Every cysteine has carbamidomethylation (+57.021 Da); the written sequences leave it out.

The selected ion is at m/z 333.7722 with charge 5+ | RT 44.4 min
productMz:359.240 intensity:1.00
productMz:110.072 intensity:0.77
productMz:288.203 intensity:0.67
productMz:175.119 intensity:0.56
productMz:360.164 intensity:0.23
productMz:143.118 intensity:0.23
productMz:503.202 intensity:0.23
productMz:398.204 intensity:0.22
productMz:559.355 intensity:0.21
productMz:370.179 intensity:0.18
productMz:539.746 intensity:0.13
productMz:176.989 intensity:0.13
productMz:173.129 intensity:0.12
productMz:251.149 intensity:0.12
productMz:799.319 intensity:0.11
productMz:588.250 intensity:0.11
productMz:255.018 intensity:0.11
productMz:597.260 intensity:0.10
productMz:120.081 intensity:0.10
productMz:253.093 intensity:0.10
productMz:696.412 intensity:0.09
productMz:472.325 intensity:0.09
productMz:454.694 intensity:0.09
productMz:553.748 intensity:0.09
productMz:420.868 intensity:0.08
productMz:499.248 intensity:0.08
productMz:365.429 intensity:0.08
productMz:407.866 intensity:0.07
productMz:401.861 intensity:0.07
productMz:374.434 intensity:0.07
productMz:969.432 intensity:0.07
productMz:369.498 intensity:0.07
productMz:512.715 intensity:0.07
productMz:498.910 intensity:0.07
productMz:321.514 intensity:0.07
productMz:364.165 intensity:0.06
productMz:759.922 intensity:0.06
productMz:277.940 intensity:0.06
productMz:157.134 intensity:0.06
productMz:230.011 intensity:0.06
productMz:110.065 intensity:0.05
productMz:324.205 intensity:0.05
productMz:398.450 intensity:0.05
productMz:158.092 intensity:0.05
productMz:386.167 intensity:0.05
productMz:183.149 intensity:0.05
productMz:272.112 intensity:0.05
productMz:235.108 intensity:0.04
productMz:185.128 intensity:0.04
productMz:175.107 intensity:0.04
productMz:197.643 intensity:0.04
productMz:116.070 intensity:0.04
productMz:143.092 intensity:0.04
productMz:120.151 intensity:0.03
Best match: GLHDFDHFHSLAIR, very strong, 99%
PTMs: none
Formula: C76H109N23O20
Error: +1.6 ppm
Backbone bonds with an ion: 7 of 13
Residues the ladder does not order: G1-L2, H3-F8
Ions assigned: 175.119: y1, 288.203: y2, 359.240: y3, 472.325: y4, 559.355: y5, 696.412: y6, 498.910: y12^3+, 553.748: b9^2+, 369.498: b9^3+, 597.260: b10^2+, 158.092: y1-17, 588.250: b10-18^2+, 143.118: a2, 157.134: int(LA-28), 185.128: int(LA), 251.149: int(LH), 253.093: int(HD), 110.072: H immonium, 120.081: F immonium, 499.248: y12^3+ 13C

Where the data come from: Sample organism: Homo sapiens. Spectra were acquired by HCD fragmentation.